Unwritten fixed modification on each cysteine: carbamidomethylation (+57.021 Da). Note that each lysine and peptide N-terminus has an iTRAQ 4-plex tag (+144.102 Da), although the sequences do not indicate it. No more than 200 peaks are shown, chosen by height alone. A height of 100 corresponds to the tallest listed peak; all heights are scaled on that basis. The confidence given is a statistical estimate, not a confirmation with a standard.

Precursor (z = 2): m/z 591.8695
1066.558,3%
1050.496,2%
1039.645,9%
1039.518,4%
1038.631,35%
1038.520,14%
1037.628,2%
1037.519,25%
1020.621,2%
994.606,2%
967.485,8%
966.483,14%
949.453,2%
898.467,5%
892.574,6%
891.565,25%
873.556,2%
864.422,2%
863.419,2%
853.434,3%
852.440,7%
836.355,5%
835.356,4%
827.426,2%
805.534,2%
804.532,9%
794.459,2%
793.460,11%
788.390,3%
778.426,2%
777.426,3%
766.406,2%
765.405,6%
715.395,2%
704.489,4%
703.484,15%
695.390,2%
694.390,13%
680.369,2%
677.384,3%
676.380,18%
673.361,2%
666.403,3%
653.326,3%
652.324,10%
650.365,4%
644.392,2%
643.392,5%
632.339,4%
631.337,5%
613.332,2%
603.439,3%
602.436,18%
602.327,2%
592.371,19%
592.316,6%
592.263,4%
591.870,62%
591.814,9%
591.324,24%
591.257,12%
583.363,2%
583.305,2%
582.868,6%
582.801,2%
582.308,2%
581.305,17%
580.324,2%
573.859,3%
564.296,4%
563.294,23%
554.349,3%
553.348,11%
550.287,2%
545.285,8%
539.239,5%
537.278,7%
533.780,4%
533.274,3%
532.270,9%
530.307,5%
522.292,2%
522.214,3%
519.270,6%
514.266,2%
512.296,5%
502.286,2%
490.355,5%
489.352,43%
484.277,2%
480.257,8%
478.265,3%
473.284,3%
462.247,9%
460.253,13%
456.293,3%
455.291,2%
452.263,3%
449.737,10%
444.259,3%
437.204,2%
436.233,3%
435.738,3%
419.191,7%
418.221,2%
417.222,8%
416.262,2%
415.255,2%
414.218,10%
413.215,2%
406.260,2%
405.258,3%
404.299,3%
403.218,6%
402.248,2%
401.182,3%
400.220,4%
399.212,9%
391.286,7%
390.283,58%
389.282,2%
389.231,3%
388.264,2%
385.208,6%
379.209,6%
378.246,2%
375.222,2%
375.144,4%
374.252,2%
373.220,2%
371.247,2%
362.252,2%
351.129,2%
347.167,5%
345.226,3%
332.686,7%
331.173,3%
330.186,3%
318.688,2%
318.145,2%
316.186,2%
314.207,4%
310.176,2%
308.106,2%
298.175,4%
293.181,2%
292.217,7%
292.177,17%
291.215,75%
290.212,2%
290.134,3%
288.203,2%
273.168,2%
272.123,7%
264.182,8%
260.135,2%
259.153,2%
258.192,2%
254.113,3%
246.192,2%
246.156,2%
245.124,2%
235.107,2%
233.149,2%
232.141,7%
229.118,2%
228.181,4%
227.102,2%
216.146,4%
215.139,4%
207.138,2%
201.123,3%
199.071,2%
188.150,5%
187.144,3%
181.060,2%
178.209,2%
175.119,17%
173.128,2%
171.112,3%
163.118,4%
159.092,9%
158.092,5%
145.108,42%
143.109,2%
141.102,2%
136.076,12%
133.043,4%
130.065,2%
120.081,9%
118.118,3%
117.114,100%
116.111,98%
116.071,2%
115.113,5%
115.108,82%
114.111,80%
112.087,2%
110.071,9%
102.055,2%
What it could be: {"FSTTIVVK": 0.99}
Monoisotopic mass: 1181.7263 Da
Cleavages seen: 7 of 7
Protein: Serine protease 42 (Prss42, Q8VIF2)
Protein positions: 156-163
Neutral mass: 1181.724 Da
Fragment assignments: y1 at 291.215 | y2 at 390.283 | y3 at 489.352 | y4 at 602.436 | y5 at 703.484 | y6 at 804.532 | y7 at 891.565 | b1 at 292.177 | b2 at 379.209 | b3 at 480.257 | b4 at 581.305 | b5 at 694.390 | b6 at 793.460 | y7-H2O at 873.556 | b3-H2O at 462.247 | b4-H2O at 563.294 | b5-H2O at 676.380 | a1 at 264.182 | a3 at 452.263 | p-H2O++ at 582.868 | p++ at 591.870 | TI-CO internal at 187.144 | TI internal at 215.139 | STT-H2O internal at 272.123 | STT internal at 290.134 | TTI-H2O internal at 298.175 | TIV internal at 314.207 | TTI internal at 316.186 | STTI internal at 403.218 | TTIV internal at 415.255 | immonium F at 120.081 | cleaved tag at 145.108 | reporter at 114.111 | reporter at 115.108 | reporter at 115.113 | reporter at 116.111 | reporter at 117.114 | reporter isotope at 118.118 | y1 isotope at 292.217 | b1 isotope at 293.181 | y2 isotope at 391.286 | y3 isotope at 490.355 | b4-H2O isotope at 564.296 | b4 isotope at 582.308 | p++ isotope at 592.371 | y4 isotope at 603.439 | b5-H2O isotope at 677.384 | b5 isotope at 695.390 | y5 isotope at 704.489 | b6 isotope at 794.459 | y6 isotope at 805.534 | y7 isotope at 892.574

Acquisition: The sample was prepared from Mus musculus. The sample: material: sperm; itraq mix: Cmtm4 knockout and wild type. The sample was digested using trypsin. Mass spectrometer used: Q Exactive.